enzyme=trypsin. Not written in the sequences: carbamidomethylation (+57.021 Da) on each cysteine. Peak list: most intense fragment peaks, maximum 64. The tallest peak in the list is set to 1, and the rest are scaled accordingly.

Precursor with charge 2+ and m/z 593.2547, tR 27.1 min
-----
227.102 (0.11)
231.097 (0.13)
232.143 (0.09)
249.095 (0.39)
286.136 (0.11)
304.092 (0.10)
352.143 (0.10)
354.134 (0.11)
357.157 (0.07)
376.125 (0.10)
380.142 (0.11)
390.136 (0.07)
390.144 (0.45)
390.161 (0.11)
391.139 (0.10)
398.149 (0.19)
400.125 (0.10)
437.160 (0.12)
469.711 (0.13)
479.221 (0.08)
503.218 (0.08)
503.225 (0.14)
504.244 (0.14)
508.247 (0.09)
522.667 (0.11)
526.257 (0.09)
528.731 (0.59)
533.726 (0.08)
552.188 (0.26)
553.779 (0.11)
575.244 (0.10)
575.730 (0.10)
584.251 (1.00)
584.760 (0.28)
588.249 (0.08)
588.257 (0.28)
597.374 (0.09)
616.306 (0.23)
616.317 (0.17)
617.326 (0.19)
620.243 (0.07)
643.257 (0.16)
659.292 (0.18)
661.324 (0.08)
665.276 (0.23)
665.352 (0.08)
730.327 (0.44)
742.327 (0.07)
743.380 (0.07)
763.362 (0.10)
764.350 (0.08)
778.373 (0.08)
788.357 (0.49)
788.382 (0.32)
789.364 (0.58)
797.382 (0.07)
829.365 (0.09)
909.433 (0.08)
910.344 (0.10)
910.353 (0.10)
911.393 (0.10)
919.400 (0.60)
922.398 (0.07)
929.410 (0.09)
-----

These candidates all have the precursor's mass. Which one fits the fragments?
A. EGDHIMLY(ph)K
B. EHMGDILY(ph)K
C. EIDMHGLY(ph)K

Option B: EHMGDILY(ph)K.

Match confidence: high
Ion assignments: 390.144 y2; 503.225 y3; 616.306 y4; 788.357 y6; 919.400 y7; 528.731 y8++; 398.149 b3; 249.095 b2-H2O; 380.142 b3-H2O; 437.160 b4-H2O; 552.188 b5-H2O; 665.276 b6-H2O; 584.251 prec-H2O++